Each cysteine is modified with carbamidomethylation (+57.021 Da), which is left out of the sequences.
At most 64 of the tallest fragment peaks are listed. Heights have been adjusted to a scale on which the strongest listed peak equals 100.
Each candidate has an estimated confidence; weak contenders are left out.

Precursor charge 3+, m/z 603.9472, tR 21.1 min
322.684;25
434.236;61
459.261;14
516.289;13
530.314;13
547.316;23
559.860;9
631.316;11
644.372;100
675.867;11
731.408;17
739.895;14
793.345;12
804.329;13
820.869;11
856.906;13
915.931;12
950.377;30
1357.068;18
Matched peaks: 434.236 = y4, 547.316 = y5 +I, 644.372 = y6 +P, 322.684 = y6(2+), 731.408 = y7 +S, 950.377 = b8
Candidate: AFCHFSAEESPISATR
P(correct): 90%
Modifications: only the fixed ones | Chemical formula: C78H116N22O26S | Calculated mass: 1808.8152 Da | Matched intensity: 61% | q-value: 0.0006 | Stretches of unproven order: A1-E8, S13-R16

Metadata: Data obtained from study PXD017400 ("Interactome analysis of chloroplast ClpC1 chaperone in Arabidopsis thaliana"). The sample originates from Arabidopsis thaliana. The protein sample was treated with trypsin for digestion. Analysis was carried out on Q Exactive.